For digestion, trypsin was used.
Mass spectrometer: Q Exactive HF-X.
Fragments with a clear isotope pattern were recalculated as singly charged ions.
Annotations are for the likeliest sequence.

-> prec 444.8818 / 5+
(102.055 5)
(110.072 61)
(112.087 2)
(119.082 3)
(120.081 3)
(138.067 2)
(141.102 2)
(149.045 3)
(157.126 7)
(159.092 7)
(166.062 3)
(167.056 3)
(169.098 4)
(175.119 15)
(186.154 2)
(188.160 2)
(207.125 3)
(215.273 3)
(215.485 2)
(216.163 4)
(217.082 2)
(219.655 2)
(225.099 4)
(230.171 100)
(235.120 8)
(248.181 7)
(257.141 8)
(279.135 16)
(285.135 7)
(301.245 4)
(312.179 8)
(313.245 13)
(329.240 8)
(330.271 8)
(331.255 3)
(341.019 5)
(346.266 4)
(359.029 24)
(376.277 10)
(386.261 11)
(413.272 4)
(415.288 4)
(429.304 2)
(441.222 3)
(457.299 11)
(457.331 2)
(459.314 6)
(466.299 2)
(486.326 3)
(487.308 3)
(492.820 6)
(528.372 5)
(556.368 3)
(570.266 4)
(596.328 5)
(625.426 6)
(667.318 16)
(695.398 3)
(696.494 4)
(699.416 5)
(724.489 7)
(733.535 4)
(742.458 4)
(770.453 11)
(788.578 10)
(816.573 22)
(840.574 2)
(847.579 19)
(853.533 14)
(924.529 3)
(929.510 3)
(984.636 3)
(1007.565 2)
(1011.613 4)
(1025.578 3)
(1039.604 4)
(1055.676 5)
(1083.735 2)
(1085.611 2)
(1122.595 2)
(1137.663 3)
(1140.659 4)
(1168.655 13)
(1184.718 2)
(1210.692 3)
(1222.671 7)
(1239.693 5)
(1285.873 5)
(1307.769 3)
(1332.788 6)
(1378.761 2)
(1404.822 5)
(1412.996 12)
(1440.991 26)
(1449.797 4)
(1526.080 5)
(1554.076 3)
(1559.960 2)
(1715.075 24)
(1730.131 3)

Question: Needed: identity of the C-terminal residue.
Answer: It is arginine (R).

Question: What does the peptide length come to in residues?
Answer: The peptide has 13 residues.

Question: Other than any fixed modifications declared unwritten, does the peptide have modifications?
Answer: Yes, specifically a TMT 6/10/11-plex tag on K2, a TMT 6/10/11-plex tag on K3 and a TMT 6/10/11-plex tag on K7.

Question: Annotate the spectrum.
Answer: 175.119 = y1; 312.179 = y2; 441.222 = y3; 570.266 = y4; 667.318 = y5; 1137.663 = y7; 1307.769 = y9; 1404.822 = y10; 459.314 = b2; 816.573 = b3; 1083.735 = b6; 1440.991 = b7; 1554.076 = b8; 788.578 = a3; 1412.996 = a7; 1526.080 = a8; 528.372 = internal AVK[+229.1629]; 625.426 = internal K[+229.1629]PAV; 102.055 = imm(E); 110.072 = imm(H); 112.087 = imm(R-NH3); 230.171 = whole tag

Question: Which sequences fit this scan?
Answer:
1. TK[+229.1629]K[+229.1629]PAVK[+229.1629]LPEEHR (confidence 0.99)

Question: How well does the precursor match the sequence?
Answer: Calc. m/z 444.8817, error +0.2 ppm.

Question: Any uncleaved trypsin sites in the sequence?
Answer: Uncut after K2 and K7; total 2.